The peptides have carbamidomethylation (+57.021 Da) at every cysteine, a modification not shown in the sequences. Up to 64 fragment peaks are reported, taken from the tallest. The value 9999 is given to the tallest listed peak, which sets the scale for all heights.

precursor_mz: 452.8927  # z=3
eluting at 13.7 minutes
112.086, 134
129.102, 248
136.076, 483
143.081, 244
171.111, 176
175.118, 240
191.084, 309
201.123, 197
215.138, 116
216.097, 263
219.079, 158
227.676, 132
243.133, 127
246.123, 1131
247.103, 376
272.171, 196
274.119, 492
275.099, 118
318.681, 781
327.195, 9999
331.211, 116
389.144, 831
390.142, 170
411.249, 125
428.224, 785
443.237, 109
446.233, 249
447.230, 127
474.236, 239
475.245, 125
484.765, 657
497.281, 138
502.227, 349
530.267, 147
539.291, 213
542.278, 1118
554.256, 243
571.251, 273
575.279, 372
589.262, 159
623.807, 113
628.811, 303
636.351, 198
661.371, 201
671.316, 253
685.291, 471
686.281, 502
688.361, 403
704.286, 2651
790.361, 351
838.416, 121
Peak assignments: none
Candidate sequences: none found
Measured neutral mass: 1355.656 Da

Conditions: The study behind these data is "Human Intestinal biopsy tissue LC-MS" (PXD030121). The sample originates from Homo sapiens. Sample conditions: material: colon biopsy tissue; clinical group: severe ulcerative colitis; treatment: none (no infliximab history). Protease: trypsin. The spectra come from Orbitrap Exploris 480, and fragmentation was by HCD.